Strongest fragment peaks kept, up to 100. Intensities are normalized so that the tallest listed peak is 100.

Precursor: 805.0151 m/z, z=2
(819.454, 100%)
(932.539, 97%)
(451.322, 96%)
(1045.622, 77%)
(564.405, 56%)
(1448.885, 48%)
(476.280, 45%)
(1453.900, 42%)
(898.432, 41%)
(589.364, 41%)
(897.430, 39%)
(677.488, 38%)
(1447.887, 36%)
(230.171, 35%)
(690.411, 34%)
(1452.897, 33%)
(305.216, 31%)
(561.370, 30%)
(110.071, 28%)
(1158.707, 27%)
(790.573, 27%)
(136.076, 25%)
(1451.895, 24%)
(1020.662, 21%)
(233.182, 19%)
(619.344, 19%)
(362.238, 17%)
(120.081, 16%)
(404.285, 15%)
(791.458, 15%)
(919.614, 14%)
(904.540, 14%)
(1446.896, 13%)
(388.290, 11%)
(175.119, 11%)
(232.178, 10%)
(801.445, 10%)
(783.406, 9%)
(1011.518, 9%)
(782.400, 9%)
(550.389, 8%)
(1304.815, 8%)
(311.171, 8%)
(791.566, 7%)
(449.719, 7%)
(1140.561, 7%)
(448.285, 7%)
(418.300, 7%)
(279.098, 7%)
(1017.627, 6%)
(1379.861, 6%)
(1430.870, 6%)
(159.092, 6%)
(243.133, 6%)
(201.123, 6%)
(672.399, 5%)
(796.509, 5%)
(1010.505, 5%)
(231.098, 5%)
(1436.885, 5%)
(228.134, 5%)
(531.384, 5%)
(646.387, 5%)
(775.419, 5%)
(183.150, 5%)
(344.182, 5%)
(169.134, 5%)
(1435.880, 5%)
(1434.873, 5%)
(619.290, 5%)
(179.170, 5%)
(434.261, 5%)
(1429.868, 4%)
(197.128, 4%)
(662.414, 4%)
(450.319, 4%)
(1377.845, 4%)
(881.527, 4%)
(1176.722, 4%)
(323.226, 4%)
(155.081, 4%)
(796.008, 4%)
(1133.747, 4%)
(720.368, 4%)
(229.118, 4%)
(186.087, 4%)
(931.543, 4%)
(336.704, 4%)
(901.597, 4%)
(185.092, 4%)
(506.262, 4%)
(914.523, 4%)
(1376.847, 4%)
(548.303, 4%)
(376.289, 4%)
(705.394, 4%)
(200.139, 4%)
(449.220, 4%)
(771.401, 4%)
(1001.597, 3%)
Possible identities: {"[TMTpro]-GNITELLLK[TMTpro]": "99%"}
Formula: C61[13C]14H131N13[15N]4O20
Calculated monoisotopic mass: 1608.0107 Da
Cleavages seen: 8 of 8
Protein match: Staphylococcal nuclease domain-containing protein 1 (SND1, Q7KZF4)
Organism: Homo sapiens
Specificity: one end was not made by the enzyme
Peak identities: {"int(NI-CO)": 200.139, "int(NI)": 228.134, "int(TE)": 231.098, "int(EL)": 243.133, "cleaved tag": 305.216, "int(ITE)": 344.182, "b1": 362.238, "a2": 448.285, "y1": 451.322, "b2": 476.280, "a3": 561.370, "y2": 564.405, "b3": 589.364, "a4": 662.414, "b4-H2O": 672.399, "y3": 677.488, "b4": 690.411, "y4": 790.573, "a5": 791.458, "precursor-H2O++": 796.008, "precursor-H2O++ isotope": 796.509, "b5-H2O": 801.445, "b5": 819.454, "y5-H2O": 901.597, "a6": 904.540, "b6-H2O": 914.523, "y5": 919.614, "b6": 932.539, "a7": 1017.627, "y6": 1020.662, "b7": 1045.622, "y7": 1133.747, "b8": 1158.707}

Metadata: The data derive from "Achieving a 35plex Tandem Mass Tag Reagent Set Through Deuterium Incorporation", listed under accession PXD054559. Taxon: Homo sapiens. Experimental condition: material: cells. Proteins were proteolysed with trypsin. Frag. method: HCD.